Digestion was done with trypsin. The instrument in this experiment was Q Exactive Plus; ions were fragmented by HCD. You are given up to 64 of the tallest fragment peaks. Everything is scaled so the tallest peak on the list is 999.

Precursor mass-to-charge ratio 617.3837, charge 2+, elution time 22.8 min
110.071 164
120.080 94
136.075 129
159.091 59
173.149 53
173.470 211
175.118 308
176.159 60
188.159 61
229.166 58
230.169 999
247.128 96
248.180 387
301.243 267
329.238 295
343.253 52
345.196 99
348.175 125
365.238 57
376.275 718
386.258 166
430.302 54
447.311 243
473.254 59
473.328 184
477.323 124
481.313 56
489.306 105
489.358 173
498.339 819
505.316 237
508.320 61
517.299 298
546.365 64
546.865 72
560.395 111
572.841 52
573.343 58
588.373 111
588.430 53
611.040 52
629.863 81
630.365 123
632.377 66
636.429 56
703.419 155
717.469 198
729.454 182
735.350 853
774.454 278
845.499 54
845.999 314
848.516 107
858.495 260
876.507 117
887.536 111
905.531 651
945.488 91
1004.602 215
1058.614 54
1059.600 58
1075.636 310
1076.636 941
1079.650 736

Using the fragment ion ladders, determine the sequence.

Precursor (2+) at m/z 617.3837: neutral mass 1232.753 Da.

y series from the C-terminal end, starting value H2O + H+ (19.018):
y1 376.275: +357.257 = K(+229.16)
y2 505.316: +129.041 = E
y4 717.469: +212.153 = a gap, perhaps L/I + V
y5 848.516: +131.047 = M
y6 905.531: +57.015 = G
Gap between the last y ion and the whole peptide (MH+): 328.23 = V with the terminal +229.16

b series (read from the N-terminus; start 1.007, a proton):
b1 329.238: +328.231 = V with the terminal +229.16
b2 386.258: +57.020 = G
b3 517.299: +131.041 = M
b5 729.454: +212.155 = a gap, perhaps L/I + V
b6 858.495: +129.041 = E
Subtracting water and the last b ion from MH+: 357.25 = K(+229.16)

Combined: [TMT6plex]-VGM<gap 212.155>EK[TMT6plex]. These steps give only the mass of each gap.

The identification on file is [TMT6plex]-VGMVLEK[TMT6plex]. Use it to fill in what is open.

212.155 Da is VL, whose residues add up to 212.152.
Its calculated mass is 1232.757 Da, and the precursor gives 1232.753.

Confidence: 95%
What each peak is:
intact tag	230.169
a1	301.243
b1	329.238
y1	376.275
b2	386.258
a3	489.306
y2	505.316
b3	517.299
y4	717.469
b5	729.454
y5	848.516
b6	858.495
y6	905.531